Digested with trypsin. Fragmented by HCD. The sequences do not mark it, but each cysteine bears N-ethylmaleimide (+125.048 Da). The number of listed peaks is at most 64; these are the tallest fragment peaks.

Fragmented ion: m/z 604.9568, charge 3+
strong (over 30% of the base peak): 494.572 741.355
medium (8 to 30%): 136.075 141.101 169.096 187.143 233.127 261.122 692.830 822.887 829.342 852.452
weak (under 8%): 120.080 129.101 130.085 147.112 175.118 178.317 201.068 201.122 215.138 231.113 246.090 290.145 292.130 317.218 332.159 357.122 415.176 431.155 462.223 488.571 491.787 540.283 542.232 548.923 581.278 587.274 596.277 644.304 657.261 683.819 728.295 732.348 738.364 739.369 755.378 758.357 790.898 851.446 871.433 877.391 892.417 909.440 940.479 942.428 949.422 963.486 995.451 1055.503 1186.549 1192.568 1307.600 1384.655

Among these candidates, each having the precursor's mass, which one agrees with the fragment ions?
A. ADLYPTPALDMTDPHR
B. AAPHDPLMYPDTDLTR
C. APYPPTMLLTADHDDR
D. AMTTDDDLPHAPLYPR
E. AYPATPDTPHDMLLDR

Selected: C, APYPPTMLLTADHDDR. The b and y ions that match come to 2 for A, 1 for B, 19 for C, 2 for D and 4 for E.

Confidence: 99%
Peak annotations: imm Y (136.075), a2 (141.101), b2 (169.096), y1 (175.118), internal LT-CO (187.143), internal LT (215.138), internal PY-CO (233.127), internal PY (261.122), y2 (290.145), b3 (332.159), y7^2+ (415.176), y13^3+ (494.572), internal PPTML (540.283), y4 (542.232), y14^3+ (548.923), y15^3+ (581.278), y11^2+ (644.304), y5 (657.261), y12-H2O^2+ (683.819), y12^2+ (692.830), y6 (728.295), y13-H2O^2+ (732.348), y13^2+ (741.355), b7 (758.357), y14^2+ (822.887), y7 (829.342), b8 (871.433), y8 (942.428), y9 (1055.503), y10 (1186.549), y12 (1384.655)